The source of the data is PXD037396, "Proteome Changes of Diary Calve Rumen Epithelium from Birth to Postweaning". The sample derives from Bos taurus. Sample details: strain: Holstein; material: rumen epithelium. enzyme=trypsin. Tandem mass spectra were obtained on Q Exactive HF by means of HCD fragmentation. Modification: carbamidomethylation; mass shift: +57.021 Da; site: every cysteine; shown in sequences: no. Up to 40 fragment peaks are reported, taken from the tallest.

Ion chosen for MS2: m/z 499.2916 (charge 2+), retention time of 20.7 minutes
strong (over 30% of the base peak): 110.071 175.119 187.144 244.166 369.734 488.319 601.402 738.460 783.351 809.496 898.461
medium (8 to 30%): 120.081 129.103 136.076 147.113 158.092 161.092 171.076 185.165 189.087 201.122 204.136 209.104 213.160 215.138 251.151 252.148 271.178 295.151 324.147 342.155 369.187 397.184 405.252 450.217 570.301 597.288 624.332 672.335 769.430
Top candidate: STAHLSLIR
Probability: 99%
Chemical formula: C43H76N14O13
Calculated mass: 996.5716 Da
Error: -3.0 ppm
Matched intensity: 52%
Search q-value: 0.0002
Taxon: Bos taurus
Order not fixed by the main ion series: S1-T2, S6-I8
Peak assignments:
110.07	imm(H)
158.09	y1-NH3
161.09	a2
171.08	b2-H2O
175.12	y1
189.09	b2
201.12	internal LS
209.10	internal AH
251.15	internal HL
271.18	y2-NH3
369.19	a4
369.73	y6^2
397.18	b4
405.25	y7^2
488.32	y4
601.40	y5
738.46	y6
809.50	y7